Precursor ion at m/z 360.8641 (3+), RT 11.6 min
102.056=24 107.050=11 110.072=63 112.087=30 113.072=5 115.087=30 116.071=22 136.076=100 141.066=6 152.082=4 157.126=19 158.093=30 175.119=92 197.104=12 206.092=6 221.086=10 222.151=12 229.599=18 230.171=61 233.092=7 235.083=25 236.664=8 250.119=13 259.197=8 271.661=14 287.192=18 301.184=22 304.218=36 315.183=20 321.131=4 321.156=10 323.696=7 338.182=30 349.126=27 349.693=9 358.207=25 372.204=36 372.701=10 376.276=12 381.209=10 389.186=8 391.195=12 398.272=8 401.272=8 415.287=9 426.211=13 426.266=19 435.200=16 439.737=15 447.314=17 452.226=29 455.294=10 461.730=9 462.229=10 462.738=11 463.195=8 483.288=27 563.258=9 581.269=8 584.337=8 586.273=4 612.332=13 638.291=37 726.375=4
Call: [TMT6plex]-GRGENYR, secure, 99%
PTMs: a TMT 6/10/11-plex tag on the N-terminus
Formula: C42[13C]4H74N15[15N]O14
Monoisotopic mass: 1079.5675 Da
Precursor error: +2.7 ppm
Share of listed intensity explained: 53%
Backbone bonds with an ion: 6 of 6
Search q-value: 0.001
Source protein: Plasminogen (Plg, P20918)
Protein positions: 278-284
Fragment assignments: [(136.076, "Y immonium"), (175.119, "y1"), (230.171, "tag ion"), (638.291, "y5"), (372.204, "b5++"), (158.093, "y1-NH3"), (112.087, "R-NH3 immonium"), (338.182, "y2"), (452.226, "y3"), (483.288, "b3-NH3"), (102.056, "E immonium"), (315.183, "b4++"), (426.266, "b2-NH3"), (287.192, "b1"), (435.200, "y3-NH3"), (612.332, "b4-NH3"), (222.151, "b2++"), (321.156, "y2-NH3"), (563.258, "y4-H2O"), (581.269, "y4"), (389.186, "y6-NH3++"), (259.197, "a1"), (726.375, "b5-NH3")]

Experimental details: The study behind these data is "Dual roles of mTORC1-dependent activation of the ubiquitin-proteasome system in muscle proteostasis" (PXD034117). The specimen is from Mus musculus. Sample details: material: skeletal muscle. The peptides come from proteins digested with trypsin. Recorded on Q Exactive HF.